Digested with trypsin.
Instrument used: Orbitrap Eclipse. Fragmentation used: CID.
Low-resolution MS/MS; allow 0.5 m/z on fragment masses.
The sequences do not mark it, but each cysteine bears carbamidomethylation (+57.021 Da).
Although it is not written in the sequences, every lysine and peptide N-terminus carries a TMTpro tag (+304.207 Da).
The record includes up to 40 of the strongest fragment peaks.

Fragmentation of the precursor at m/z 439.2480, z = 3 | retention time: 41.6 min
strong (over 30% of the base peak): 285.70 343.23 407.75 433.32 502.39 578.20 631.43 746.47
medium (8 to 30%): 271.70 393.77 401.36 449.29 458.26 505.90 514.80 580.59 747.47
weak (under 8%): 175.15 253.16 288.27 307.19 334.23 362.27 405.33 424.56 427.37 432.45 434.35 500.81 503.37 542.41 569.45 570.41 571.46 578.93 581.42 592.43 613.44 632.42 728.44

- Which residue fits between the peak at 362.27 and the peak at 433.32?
  gap=71.05; residue=alanine (A); residue mass=71.04

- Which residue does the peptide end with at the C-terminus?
  Arginine [R].

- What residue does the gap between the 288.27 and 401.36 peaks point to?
  The step is 113.09; leucine or isoleucine (L/I) has residue mass 113.08 and matches it.

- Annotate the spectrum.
  433.32: b2, 343.23: b4++, 746.47: y6, 285.70: b3++, 407.75: b5++, 631.43: y5, 502.39: y4, 458.26: b6++, 449.29: b6-H2O++, 505.90: b7-H2O++, 514.80: b7++, 401.36: y3, 747.47: y6 isotope, 405.33: a2, 571.46: b8++, 175.15: y1, 307.19: y5-H2O++, 570.41: b3, 362.27: b1, 632.42: y5 isotope, 728.44: y6-H2O, 288.27: y2, 613.44: y5-H2O, 503.37: y4 isotope, 542.41: a3, 434.35: b2 isotope

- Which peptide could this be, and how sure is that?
  GAHDETLLR (99%)

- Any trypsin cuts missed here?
  Missed cleavages: none.

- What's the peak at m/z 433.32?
  Peak m/z 433.32 -> b2: the first 2 residues (GA), charge 1+.

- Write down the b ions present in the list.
  b1, b2, b3, b4, b5, b6, b7 and b8.

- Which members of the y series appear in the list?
  y1, y2, y3, y4, y5 and y6.